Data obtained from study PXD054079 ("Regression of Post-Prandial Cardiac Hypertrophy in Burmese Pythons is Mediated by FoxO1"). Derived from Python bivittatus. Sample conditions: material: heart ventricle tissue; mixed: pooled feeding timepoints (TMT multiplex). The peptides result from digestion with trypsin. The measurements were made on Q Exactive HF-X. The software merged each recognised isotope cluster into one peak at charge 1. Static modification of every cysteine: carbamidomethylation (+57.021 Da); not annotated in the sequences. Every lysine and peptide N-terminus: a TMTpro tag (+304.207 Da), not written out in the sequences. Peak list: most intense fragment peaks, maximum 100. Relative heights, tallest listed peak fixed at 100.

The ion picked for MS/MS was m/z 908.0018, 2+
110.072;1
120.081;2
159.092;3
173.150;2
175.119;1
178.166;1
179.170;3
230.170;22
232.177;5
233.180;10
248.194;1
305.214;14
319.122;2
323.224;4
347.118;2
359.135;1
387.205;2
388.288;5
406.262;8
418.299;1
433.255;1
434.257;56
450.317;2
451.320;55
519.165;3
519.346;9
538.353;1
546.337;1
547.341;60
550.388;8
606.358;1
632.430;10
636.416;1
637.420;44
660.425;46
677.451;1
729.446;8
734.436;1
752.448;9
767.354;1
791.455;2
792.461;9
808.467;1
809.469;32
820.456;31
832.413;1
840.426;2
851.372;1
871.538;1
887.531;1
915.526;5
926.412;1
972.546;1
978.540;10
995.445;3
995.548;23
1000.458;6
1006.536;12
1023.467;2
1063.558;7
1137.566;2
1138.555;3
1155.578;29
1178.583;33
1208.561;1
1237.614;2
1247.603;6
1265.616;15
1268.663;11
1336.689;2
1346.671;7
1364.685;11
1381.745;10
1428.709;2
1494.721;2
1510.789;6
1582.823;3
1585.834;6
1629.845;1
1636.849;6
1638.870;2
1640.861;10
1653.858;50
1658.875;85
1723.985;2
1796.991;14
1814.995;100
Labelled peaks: W immonium = 159.092, intact tag = 305.214, int(CW-CO) = 319.122, int(CW) = 347.118, int(WGD) = 359.135, int(LIC) = 387.205, a1+ = 406.262, b1+ = 434.257, y1+ = 451.320, int(CWGD) = 519.165, a2+ = 519.346, b2+ = 547.341, y2+ = 550.388, a3+ = 632.430, y3+ = 637.420, b3+ = 660.425, y4-H2O+ = 734.436, y4+ = 752.448, y5-H2O+ = 791.455, a4+ = 792.461, y5+ = 809.469, b4+ = 820.456, a5+ = 978.540, y6+ = 995.548, b5+ = 1006.536, b6+ = 1063.558, y7-H2O+ = 1137.566, y7-NH3+ = 1138.555, y7+ = 1155.578, b7+ = 1178.583, a8+ = 1237.614, b8-H2O+ = 1247.603, b8+ = 1265.616, y8+ = 1268.663, a9+ = 1336.689, b9-H2O+ = 1346.671, b9+ = 1364.685, y9+ = 1381.745, prec+ = 1814.995
Proposed peptide: ELICWGDSVK
Assignment confidence: 0.99
Modifications: only the fixed ones
Formula: C69[13C]14H133N15[15N]4O23S
Calculated mass: 1813.9894 Da
Error: -0.2 ppm
Cleavages seen: 9 of 9
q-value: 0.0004
Source protein: Glycogen debranching enzyme (AGL, A0A9F2NVA4)
Protein positions: 482-491
Neutral mass: 1813.989 Da
Order not fixed by the main ion series: none